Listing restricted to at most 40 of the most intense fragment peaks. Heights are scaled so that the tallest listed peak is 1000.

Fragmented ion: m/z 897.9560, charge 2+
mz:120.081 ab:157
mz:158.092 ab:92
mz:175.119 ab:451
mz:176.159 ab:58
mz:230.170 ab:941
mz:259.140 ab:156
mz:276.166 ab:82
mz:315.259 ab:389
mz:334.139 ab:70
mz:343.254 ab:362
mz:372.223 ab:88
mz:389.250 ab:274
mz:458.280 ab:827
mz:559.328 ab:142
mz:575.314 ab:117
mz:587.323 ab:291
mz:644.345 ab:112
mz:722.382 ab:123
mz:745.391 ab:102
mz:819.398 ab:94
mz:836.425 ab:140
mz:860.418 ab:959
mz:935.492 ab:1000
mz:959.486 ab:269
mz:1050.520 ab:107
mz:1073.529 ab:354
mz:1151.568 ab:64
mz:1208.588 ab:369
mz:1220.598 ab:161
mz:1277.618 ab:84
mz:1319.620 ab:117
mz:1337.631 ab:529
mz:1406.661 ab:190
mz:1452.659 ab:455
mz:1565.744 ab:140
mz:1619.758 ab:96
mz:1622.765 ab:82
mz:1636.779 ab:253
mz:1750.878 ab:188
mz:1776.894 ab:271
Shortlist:
* [TMT6plex]-IDEGTDVNFGELTR, very high
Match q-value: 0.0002
Protein match: Probable malate:quinone oxidoreductase 2 (mqo2, P65424)
Residues whose order the peaks leave open: none
Marked peaks:
y1: 175.12
y2: 276.17
y3: 389.25
y5: 575.31
y6: 722.38
y7: 836.43
y8: 935.49
y9: 1050.52
y10: 1151.57
y11: 1208.59
y12: 1337.63
y13: 1452.66
b1: 343.25
b2: 458.28
b3: 587.32
b4: 644.35
b5: 745.39
b6: 860.42
b7: 959.49
b8: 1073.53
b9: 1220.60
b10: 1277.62
b11: 1406.66
y1-NH3: 158.09
y2-NH3: 259.14
y3-NH3: 372.22
y7-NH3: 819.40
y12-H2O: 1319.62
a1: 315.26
a3: 559.33
int(FGE): 334.14
imm F: 120.08
whole tag: 230.17

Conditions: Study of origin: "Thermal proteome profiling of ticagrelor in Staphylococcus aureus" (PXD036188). This one is from Staphylococcus aureus. Sample conditions: tmt mix: ticagrelor doses and temperatures (2D thermal proteome profiling). The peptides result from digestion with trypsin. Acquired on Q Exactive.